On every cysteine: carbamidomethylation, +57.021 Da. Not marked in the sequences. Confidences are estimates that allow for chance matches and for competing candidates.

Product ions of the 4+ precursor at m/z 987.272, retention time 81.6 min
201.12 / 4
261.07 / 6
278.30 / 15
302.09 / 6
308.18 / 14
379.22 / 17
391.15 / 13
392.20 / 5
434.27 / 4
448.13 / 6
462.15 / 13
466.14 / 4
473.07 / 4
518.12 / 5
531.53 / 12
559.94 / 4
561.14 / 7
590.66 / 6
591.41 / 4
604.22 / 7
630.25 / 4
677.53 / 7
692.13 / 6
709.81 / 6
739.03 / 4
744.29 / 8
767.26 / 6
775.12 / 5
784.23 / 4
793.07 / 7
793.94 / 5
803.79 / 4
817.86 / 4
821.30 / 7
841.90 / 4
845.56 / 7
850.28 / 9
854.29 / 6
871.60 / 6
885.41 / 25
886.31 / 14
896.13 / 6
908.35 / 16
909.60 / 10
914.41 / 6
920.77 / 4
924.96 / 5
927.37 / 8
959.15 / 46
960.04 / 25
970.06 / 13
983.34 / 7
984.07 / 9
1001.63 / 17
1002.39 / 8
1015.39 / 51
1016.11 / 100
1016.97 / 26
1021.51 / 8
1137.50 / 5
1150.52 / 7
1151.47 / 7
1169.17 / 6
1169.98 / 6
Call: M[+15.9949]RELGMLTRPLGDVIAFLPPLASTAEELSEMVAIMK (leaning, 70%); else MRELGM[+15.9949]LTRPLGDVIAFLPPLASTAEELSEMVAIMK (doubtful, 25%)
The fragments leave the site open.
Protein match: L-Lysine--8-amino-7-oxononanoate transaminase (bioK, P53555)
Residues: 402-437
Taxon: Bacillus subtilis
Neutral mass: 3945.059 Da
Marked peaks for the first candidate:
261.07 y2-NH3
302.09 b5 2+
391.15 y3
392.20 y3 13C
462.15 y4
744.29 b13 2+
821.30 y7
850.28 b15 2+
885.41 b16 2+
908.35 y8
959.15 y18 2+ or b17 2+
1015.39 y19 2+ or b18 2+
1021.51 y9
1150.52 y10
1169.17 b21 2+

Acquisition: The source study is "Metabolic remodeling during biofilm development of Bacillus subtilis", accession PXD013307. Origin (species): Bacillus subtilis subsp. subtilis NCIB 3610 = ATCC 6051 = DSM 10. Experimental condition: strain: NCIB 3610; material: pellicle biofilm cells; time: 32 h. Protease used: trypsin. These are HCD spectra. Fragment masses are of low resolution, good to about 0.5 m/z.